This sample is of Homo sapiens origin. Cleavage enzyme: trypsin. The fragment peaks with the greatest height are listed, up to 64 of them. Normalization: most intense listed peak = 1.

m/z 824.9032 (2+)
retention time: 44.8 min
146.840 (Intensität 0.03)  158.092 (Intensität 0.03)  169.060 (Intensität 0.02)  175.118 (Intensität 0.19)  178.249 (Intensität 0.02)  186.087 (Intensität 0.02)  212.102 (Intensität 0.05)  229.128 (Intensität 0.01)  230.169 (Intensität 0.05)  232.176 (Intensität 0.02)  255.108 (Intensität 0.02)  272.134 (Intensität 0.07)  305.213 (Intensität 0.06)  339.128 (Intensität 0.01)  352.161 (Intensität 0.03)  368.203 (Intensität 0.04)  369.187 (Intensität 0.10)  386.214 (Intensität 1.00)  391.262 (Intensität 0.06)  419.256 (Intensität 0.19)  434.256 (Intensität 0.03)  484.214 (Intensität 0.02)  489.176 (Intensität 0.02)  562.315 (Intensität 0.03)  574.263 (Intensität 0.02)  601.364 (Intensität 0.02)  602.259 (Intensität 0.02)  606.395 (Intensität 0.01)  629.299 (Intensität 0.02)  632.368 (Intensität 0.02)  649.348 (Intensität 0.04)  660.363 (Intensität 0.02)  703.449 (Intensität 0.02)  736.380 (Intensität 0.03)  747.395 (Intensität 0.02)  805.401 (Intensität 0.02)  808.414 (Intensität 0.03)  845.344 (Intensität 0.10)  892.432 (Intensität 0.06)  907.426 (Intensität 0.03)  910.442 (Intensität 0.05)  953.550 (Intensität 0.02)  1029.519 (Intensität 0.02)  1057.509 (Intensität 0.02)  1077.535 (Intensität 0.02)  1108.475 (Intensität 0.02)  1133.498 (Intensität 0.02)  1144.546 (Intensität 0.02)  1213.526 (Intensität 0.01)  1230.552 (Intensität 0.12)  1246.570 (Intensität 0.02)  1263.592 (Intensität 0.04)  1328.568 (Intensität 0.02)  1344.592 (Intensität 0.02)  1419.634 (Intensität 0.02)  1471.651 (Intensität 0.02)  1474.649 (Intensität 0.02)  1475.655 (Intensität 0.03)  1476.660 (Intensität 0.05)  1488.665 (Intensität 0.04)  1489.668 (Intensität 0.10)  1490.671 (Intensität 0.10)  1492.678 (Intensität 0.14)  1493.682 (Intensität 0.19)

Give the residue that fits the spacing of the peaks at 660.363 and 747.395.
The match is serine (S): gap 87.032, residue mass 87.032.

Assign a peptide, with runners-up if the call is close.
1. [+304.2071]-NPGSSC[+57.0215]IGADPNR	secure, 99%

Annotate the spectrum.
158.09: y1-NH3
175.12: y1
212.10: int PN
272.13: y2-NH3
305.21: intact tag
368.20: y3-H2O
369.19: y3-NH3
386.21: y3
391.26: a1
419.26: b1
484.21: y4-NH3
489.18: int PGSSC[+57.0215]
602.26: int PGSSC[+57.0215]I
629.30: y6
632.37: a4
660.36: b4
747.40: b5
907.43: b6
1077.54: b8
1133.50: y11
1213.53: y12-NH3
1230.55: y12
1246.57: b10-NH3
1263.59: b10

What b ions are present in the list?
b1, b4, b5, b6, b8 and b10.

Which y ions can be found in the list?
y1, y3, y6, y11 and y12.

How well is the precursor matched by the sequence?
Referenced to the computed m/z of 824.9053, the error is -2.5 ppm.

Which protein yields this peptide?
Carboxypeptidase A4 (CPA4, Q9UI42), residues 245 to 257.